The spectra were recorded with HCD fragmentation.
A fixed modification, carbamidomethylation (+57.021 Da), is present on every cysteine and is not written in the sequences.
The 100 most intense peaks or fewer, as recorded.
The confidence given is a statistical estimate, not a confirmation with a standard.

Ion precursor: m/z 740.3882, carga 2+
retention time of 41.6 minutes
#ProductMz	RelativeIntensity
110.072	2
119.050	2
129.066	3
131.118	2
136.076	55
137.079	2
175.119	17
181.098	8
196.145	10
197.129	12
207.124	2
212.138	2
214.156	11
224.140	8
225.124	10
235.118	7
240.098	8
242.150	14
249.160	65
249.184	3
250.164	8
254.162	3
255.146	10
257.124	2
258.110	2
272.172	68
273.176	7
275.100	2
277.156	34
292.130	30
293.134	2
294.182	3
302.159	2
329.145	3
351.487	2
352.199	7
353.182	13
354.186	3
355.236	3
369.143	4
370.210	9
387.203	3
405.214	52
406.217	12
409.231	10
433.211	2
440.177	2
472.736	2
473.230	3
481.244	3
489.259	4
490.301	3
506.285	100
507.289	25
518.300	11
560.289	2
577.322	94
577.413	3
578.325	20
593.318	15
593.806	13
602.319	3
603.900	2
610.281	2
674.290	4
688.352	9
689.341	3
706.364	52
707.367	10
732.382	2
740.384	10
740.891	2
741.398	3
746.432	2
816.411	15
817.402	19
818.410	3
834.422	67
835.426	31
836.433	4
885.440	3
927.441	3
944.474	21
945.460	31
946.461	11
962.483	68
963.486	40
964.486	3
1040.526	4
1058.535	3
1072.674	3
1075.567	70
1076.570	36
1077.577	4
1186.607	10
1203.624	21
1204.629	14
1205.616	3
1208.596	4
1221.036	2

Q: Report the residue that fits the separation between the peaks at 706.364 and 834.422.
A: Gap 128.058: glutamine (Q), residue mass 128.059.

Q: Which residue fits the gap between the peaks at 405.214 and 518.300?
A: Subtraction gives 113.086, which matches the residue mass of leucine or isoleucine (L/I) (113.084).

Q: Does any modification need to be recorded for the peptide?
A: No reportable modification.

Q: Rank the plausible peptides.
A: LYQLQQEAPHPR - 99%

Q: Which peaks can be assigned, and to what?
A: [(506.29, "y(4)"), (577.32, "y(5)"), (1075.57, "y(9)"), (962.48, "y(8)"), (272.17, "y(2)"), (834.42, "y(7)"), (249.16, "a(2)"), (136.08, "Imm-Y"), (706.36, "y(6)"), (405.21, "b(3)"), (963.49, "y(8) 13C"), (1076.57, "y(9) 13C"), (277.16, "b(2)"), (835.43, "y(7) 13C"), (945.46, "y(8)-NH3"), (292.13, "int(YQ)"), (507.29, "y(4) 13C"), (1203.62, "y(10)"), (944.47, "y(8)-H2O"), (578.33, "y(5) 13C"), (817.40, "y(7)-NH3"), (175.12, "y(1)"), (816.41, "y(7)-H2O"), (242.15, "int(QL)"), (1204.63, "y(10) 13C"), (593.81, "y(10)-NH3(2+)"), (406.22, "b(3) 13C"), (518.30, "b(4)"), (946.46, "y(8)-NH3 13C"), (214.16, "int(QL-CO)"), (255.15, "y(2)-NH3"), (707.37, "y(6) 13C"), (1186.61, "y(10)-NH3"), (409.23, "y(3)"), (688.35, "y(6)-H2O"), (370.21, "int(QLQ)"), (240.10, "int(QE-H2O)"), (250.16, "a(2) 13C"), (273.18, "y(2) 13C"), (235.12, "int(PH)"), (1077.58, "y(9) 13C2"), (489.26, "y(4)-NH3"), (836.43, "y(7) 13C2"), (818.41, "y(7)-NH3 13C"), (1058.54, "y(9)-NH3"), (885.44, "b(7)-H2O"), (964.49, "y(8) 13C2"), (490.30, "a(4)"), (473.23, "y(8)-NH3(2+)"), (329.15, "int(QEA)"), (387.20, "b(3)-H2O"), (254.16, "y(2)-H2O"), (602.32, "y(10)(2+)"), (689.34, "y(6)-NH3"), (207.12, "int(PH-CO)"), (293.13, "int(YQ) 13C"), (258.11, "int(QE)"), (137.08, "Imm-Y 13C"), (472.74, "y(8)-H2O(2+)"), (560.29, "y(5)-NH3"), (110.07, "Imm-H"), (257.12, "int(QQ)")]

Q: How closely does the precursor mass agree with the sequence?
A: The error is -0.8 ppm relative to the theoretical m/z of 740.3888.